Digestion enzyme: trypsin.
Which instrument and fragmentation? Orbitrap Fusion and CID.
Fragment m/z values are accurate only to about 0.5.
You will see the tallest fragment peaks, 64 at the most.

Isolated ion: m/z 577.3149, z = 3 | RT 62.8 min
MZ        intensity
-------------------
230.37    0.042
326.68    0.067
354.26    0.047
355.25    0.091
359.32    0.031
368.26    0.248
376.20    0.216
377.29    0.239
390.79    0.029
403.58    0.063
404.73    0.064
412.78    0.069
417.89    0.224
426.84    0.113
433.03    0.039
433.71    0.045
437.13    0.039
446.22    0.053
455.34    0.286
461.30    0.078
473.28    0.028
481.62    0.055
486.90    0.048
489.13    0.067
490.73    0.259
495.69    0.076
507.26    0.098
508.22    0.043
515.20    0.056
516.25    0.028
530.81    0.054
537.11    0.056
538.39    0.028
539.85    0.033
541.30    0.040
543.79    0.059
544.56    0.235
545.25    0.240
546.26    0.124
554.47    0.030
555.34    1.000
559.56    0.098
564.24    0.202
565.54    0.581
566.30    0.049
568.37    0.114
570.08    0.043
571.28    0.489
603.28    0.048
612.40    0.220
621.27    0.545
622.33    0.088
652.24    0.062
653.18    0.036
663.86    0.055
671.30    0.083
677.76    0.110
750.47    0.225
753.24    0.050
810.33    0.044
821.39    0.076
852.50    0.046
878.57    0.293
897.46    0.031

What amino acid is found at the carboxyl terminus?
Lysine (K)

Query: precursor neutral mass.
By the relation M = (m/z − 1.00728) × 3, M is 1728.923 Da.

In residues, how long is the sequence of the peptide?
The peptide is 13 residues long.

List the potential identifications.
[+229.1629]-LGDHTVGAEGGMK[+229.1629]
Certainty: confident, 99%
Other possibilities: none close

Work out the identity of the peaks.
376.20 -> y1; 377.29 -> b5²⁺; 417.89 -> b6-H2O²⁺; 426.84 -> b6²⁺; 455.34 -> b7²⁺; 490.73 -> b8²⁺; 507.26 -> y2; 508.22 -> y2 M+1; 515.20 -> b3; 539.85 -> y9²⁺; 555.34 -> b9²⁺; 564.24 -> y3; 571.28 -> parent-H2O³⁺; 612.40 -> b11²⁺; 621.27 -> y4; 622.33 -> y4 M+1; 652.24 -> b4; 677.76 -> b12²⁺; 750.47 -> y5; 821.39 -> y6; 852.50 -> b6

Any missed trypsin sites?
None.

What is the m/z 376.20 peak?
Assignment for m/z 376.20: y1, i.e. the last residue (K), charge 1+.

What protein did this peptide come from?
DNA double-strand break repair Rad50 ATPase (PAPYR_5885, A0ABQ8UKV2), residues 1835 to 1847.